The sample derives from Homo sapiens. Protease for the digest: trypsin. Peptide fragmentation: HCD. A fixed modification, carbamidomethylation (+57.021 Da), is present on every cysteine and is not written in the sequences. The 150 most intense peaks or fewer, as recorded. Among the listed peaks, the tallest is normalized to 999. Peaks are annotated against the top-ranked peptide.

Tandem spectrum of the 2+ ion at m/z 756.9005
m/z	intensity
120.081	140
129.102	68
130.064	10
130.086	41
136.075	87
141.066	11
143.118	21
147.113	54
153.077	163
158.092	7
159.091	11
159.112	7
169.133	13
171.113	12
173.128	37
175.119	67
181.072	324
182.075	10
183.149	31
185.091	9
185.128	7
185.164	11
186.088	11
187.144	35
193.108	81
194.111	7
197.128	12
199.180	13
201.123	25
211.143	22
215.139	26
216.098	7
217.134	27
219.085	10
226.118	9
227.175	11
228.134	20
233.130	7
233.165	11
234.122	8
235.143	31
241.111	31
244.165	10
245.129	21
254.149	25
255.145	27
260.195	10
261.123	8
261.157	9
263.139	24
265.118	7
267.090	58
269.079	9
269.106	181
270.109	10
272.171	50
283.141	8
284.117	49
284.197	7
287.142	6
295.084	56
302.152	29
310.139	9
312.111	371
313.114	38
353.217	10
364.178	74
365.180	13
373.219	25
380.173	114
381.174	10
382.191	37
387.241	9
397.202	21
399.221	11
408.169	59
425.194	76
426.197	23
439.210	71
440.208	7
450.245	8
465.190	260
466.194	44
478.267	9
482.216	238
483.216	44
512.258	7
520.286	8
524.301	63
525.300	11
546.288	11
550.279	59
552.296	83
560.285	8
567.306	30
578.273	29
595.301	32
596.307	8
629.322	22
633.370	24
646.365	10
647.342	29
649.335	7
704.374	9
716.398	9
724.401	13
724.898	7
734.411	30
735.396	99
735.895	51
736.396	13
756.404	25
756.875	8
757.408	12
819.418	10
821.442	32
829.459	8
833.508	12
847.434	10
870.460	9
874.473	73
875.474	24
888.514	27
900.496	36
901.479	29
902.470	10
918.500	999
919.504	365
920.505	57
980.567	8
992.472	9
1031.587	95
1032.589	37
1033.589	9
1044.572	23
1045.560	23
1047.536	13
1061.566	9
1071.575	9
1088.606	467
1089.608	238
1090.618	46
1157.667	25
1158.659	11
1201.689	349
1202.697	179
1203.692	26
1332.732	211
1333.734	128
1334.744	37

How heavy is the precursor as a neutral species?
1511.786 Da = 2 × (m/z − 1.00728).

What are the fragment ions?
175.119 y1 +R, 272.171 y2 +P, 373.219 y3 +T, 520.286 y4 +F, 633.370 y5 +L, 734.411 y6 +T, 821.442 y7 +S, 918.500 y8 +P, 1031.587 y9 +L, 1088.606 y10 +G, 1201.689 y11 +L, 1332.732 y12 +M, 181.072 b1 +(carb)-H, 312.111 b2 +M, 425.194 b3 +L, 482.216 b4 +G, 595.301 b5 +L, 158.092 y1-NH3, 255.145 y2-NH3, 900.496 y8-H2O, 901.479 y8-NH3, 1071.575 y10-NH3, 153.077 a1, 284.117 a2, 397.202 a3, 567.306 a5, 143.118 int(LG-CO), 171.113 int(LG), 183.149 int(LP-CO), 185.091 int(PS), 187.144 int(TL-CO), 197.128 int(TL-H2O), 211.143 int(LP), 215.139 int(TL), 217.134 int(ML-CO), 233.165 int(LF-CO), 245.129 int(ML), 261.157 int(LF), 284.197 int(LGL), 302.152 int(MLG), 399.221 int(LPST), 546.288 int(PSTLF), 647.342 int(PSTLFT), 120.081 imm. F, 182.075 b1 isotope, 313.114 b2 isotope, 426.197 b3 isotope, 483.216 b4 isotope, 596.307 b5 isotope, 919.504 y8 isotope, 920.505 y8 2nd isotope, 1032.589 y9 isotope, 1033.589 y9 2nd isotope, 1089.608 y10 isotope, 1090.618 y10 2nd isotope, 1202.697 y11 isotope, 1203.692 y11 2nd isotope, 1333.734 y12 isotope, 1334.744 y12 2nd isotope

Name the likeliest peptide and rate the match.
(carb)-HMLGLPSTLFTPR, probability 99%